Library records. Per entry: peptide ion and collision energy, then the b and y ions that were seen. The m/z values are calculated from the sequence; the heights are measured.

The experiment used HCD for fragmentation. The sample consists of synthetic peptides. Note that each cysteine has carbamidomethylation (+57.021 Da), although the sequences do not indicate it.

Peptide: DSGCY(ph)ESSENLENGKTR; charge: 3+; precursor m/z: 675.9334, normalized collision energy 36
peak_mz = 175.119 intensity = 27 ion = y1; peak_mz = 203.066 intensity = 24 ion = b2; peak_mz = 231.145 intensity = 10 ion = y4++; peak_mz = 260.088 intensity = 2 ion = b3; peak_mz = 276.167 intensity = 37 ion = y2; peak_mz = 288.167 intensity = 7 ion = y5++; peak_mz = 404.262 intensity = 11 ion = y3; peak_mz = 409.230 intensity = 11 ion = y7++; peak_mz = 420.118 intensity = 7 ion = b4; peak_mz = 461.283 intensity = 86 ion = y4;
peak_mz = 466.251 intensity = 10 ion = y8++; peak_mz = 530.773 intensity = 2 ion = y9++; peak_mz = 574.289 intensity = 15 ion = y10++; peak_mz = 575.326 intensity = 94 ion = y5; peak_mz = 617.805 intensity = 34 ion = y11++; peak_mz = 663.148 intensity = 2 ion = b5; peak_mz = 682.326 intensity = 17 ion = y12++; peak_mz = 704.369 intensity = 100 ion = y6; peak_mz = 792.191 intensity = 8 ion = b6; peak_mz = 803.841 intensity = 14 ion = y13++;
peak_mz = 817.453 intensity = 39 ion = y7; peak_mz = 879.223 intensity = 3 ion = b7; peak_mz = 931.496 intensity = 36 ion = y8; peak_mz = 1060.538 intensity = 15 ion = y9; peak_mz = 1147.570 intensity = 11 ion = y10; peak_mz = 1234.602 intensity = 13 ion = y11; peak_mz = 1363.645 intensity = 2 ion = y12

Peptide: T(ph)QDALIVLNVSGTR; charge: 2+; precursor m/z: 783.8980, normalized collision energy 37
peak_mz = 175.119 intensity = 12 ion = y1; peak_mz = 276.167 intensity = 2 ion = y2; peak_mz = 333.188 intensity = 7 ion = y3; peak_mz = 420.220 intensity = 12 ion = y4; peak_mz = 496.144 intensity = 3 ion = b4; peak_mz = 519.289 intensity = 7 ion = y5; peak_mz = 633.331 intensity = 27 ion = y6; peak_mz = 746.416 intensity = 53 ion = y7; peak_mz = 845.484 intensity = 100 ion = y8; peak_mz = 958.568 intensity = 89 ion = y9;
peak_mz = 1071.652 intensity = 39 ion = y10; peak_mz = 1142.689 intensity = 57 ion = y11; peak_mz = 1257.716 intensity = 24 ion = y12; peak_mz = 1385.775 intensity = 4 ion = y13

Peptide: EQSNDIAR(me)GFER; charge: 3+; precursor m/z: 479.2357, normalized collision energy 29
peak_mz = 175.119 intensity = 5 ion = y1; peak_mz = 258.108 intensity = 2 ion = b2; peak_mz = 339.688 intensity = 5 ion = y5++; peak_mz = 375.206 intensity = 22 ion = y6++; peak_mz = 431.748 intensity = 24 ion = y7++; peak_mz = 489.262 intensity = 23 ion = y8++; peak_mz = 508.251 intensity = 4 ion = y4; peak_mz = 546.283 intensity = 23 ion = y9++; peak_mz = 589.799 intensity = 100 ion = y10++; peak_mz = 653.829 intensity = 3 ion = y11++

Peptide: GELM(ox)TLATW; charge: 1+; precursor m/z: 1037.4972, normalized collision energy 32
peak_mz = 187.071 intensity = 22 ion = b2; peak_mz = 205.097 intensity = 17 ion = y1; peak_mz = 300.155 intensity = 100 ion = b3; peak_mz = 306.145 intensity = 31 ion = y2; peak_mz = 377.182 intensity = 8 ion = y3; peak_mz = 447.191 intensity = 51 ion = b4; peak_mz = 548.238 intensity = 56 ion = b5; peak_mz = 661.323 intensity = 15 ion = b6; peak_mz = 732.360 intensity = 13 ion = b7; peak_mz = 833.407 intensity = 10 ion = b8

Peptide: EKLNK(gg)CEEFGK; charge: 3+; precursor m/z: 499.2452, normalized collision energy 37
peak_mz = 147.113 intensity = 38 ion = y1; peak_mz = 204.134 intensity = 100 ion = y2; peak_mz = 243.140 intensity = 3 ion = b4++; peak_mz = 258.145 intensity = 9 ion = b2; peak_mz = 351.203 intensity = 91 ion = y3; peak_mz = 371.229 intensity = 16 ion = b3; peak_mz = 385.163 intensity = 4 ion = y6++; peak_mz = 480.245 intensity = 38 ion = y4; peak_mz = 506.232 intensity = 12 ion = y7++; peak_mz = 563.253 intensity = 4 ion = y8++;
peak_mz = 573.266 intensity = 6 ion = b8++; peak_mz = 609.288 intensity = 48 ion = y5; peak_mz = 769.319 intensity = 73 ion = y6; peak_mz = 1011.456 intensity = 10 ion = y7; peak_mz = 1125.499 intensity = 4 ion = y8